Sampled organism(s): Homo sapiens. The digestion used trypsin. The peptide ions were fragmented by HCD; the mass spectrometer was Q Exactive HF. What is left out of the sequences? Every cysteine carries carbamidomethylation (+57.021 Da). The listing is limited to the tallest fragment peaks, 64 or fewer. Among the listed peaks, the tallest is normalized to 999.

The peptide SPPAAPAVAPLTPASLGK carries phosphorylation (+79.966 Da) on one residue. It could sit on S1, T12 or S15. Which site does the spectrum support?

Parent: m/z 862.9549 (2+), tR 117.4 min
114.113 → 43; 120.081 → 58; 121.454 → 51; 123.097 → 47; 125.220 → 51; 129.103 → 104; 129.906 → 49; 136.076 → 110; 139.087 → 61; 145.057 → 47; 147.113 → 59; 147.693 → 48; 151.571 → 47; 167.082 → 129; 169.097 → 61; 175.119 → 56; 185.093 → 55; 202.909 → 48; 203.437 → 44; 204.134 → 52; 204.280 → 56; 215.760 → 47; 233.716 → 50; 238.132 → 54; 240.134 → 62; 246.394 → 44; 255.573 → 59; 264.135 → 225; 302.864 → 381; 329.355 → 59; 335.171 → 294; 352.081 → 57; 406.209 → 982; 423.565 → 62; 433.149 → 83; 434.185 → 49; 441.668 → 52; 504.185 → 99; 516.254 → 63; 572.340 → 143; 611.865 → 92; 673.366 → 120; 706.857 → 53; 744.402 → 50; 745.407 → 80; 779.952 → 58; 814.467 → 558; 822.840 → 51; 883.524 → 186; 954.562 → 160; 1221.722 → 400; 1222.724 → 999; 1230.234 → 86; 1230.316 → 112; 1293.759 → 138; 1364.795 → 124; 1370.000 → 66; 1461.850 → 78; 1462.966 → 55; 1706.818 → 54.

The site is S1, and the peptide is written S(ph)PPAAPAVAPLTPASLGK. Take y9 at 883.524, y10 at 954.562 and y13 at 1221.722: this evidence fits S1 and not T12. Compatible with y9 at 883.524, y10 at 954.562 and y13 at 1221.722: S1. Not compatible: S15.

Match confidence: near certain
What each peak is: 147.11 y1, 204.13 y2, 572.34 y6, 883.52 y9, 954.56 y10, 1221.72 y13, 433.15 b4, 504.19 b5, 129.10 y1-H2O, 167.08 b2-H3PO4, 264.14 b3-H3PO4, 335.17 b4-H3PO4, 406.21 b5-H3PO4, 673.37 b8-H3PO4, 744.40 b9-H3PO4, 240.13 int PAA